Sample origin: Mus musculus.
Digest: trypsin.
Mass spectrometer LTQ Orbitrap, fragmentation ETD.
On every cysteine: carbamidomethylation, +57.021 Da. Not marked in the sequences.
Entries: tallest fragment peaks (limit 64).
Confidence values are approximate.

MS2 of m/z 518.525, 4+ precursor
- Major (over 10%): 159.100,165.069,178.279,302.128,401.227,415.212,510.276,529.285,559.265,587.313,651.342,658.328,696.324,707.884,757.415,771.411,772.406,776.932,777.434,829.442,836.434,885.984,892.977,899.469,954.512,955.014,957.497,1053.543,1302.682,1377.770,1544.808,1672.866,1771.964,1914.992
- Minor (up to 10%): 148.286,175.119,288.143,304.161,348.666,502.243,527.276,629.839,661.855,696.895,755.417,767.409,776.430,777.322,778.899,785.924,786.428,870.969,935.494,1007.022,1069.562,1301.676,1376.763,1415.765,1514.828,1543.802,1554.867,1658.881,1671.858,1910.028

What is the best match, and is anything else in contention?
M(+15.99)HLSGHLPLGPQLEQLER
How sure: 99%

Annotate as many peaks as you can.
175.12: y(1) +R
304.16: y(2) +E
1069.56: y(9)
159.10: z(1) +R
288.14: z(2) +E
401.23: z(3) +L
529.29: z(4) +Q
658.33: z(5) +E
771.41: z(6) +L
899.47: z(7) +Q
1053.54: z(9) +GP
527.28: z(9)++
1376.76: z(12) +LPL
757.42: z(13)++ +H
785.92: z(14)++ +G
829.44: z(15)++ +S
885.98: z(16)++ +L
954.51: z(17)++ +H
165.07: c(1) +M(+15.99)
302.13: c(2) +H
415.21: c(3) +L
502.24: c(4) +S
559.27: c(5) +G
696.32: c(6) +H
348.67: c(6)++
510.28: c(9)++ +LPL
587.31: c(11)++ +GP
1301.68: c(12) +Q
651.34: c(12)++
707.88: c(13)++ +L
1543.80: c(14) +E
772.41: c(14)++
1671.86: c(15) +Q
836.43: c(15)++
892.98: c(16)++ +L
957.50: c(17)++ +E
1377.77: z(12)+H
1514.83: z(13)+H
1658.88: z(15)+H
1771.96: z(16)+H
786.43: z(14)++ isotope
955.01: z(17)++ isotope

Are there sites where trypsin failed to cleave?
Missed sites: 0.

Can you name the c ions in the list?
c1, c2, c3, c4, c5, c6, c9, c11, c12, c13, c14, c15, c16 and c17.

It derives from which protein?
LIM domain kinase 1 (Limk1, P53668), residues 609 to 626.

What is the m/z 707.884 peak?
The ion c(13)++ accounts for m/z 707.884: the first 13 residues (MHLSGHLPLGPQL), charge 2+.